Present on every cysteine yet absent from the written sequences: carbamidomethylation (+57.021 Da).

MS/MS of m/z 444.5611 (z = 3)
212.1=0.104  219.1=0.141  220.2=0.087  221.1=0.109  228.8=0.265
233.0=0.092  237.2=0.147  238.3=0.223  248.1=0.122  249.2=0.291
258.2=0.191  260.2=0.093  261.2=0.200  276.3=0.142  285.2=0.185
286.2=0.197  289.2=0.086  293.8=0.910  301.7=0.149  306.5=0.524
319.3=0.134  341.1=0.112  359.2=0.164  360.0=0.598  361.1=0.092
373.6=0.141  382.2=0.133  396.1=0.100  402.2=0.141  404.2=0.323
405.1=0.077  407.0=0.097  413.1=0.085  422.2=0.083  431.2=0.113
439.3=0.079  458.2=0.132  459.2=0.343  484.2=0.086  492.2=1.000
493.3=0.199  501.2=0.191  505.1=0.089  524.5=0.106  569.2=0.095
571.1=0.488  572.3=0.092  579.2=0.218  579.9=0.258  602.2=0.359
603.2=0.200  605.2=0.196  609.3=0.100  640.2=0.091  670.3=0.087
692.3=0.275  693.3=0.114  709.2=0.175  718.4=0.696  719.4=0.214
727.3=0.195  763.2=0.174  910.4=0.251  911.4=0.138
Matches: {"GVQHFASLWMR": "firm"}
Mass error: +0.8 ppm
Matched intensity: 27%
Bond coverage: 6 of 10
Organism: Bacillus subtilis
Stretches of unproven order: G1-Q3, W9-R11
Peak annotations: 492.2 y3, 404.2 b4-18, 692.3 y5, 910.4 y7, 579.2 b10(2+) or y9-18(2+), 493.3 y3 13C, 605.2 y4, 727.3 b7, 285.2 b5(2+) or b3, 911.4 y7 13C, 382.2 y6(2+), 693.3 y5 13C, 524.5 y8(2+), 569.2 b5, 640.2 b6, 422.2 b4

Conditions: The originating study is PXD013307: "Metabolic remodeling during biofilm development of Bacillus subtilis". Taxonomy: Bacillus subtilis subsp. subtilis NCIB 3610 = ATCC 6051 = DSM 10. The sample: strain: NCIB 3610; material: pellicle biofilm cells; time: 28 h. The peptides come from proteins digested with trypsin. Ion dissociation was performed by HCD. Fragment masses are of low resolution, good to about 0.5 m/z.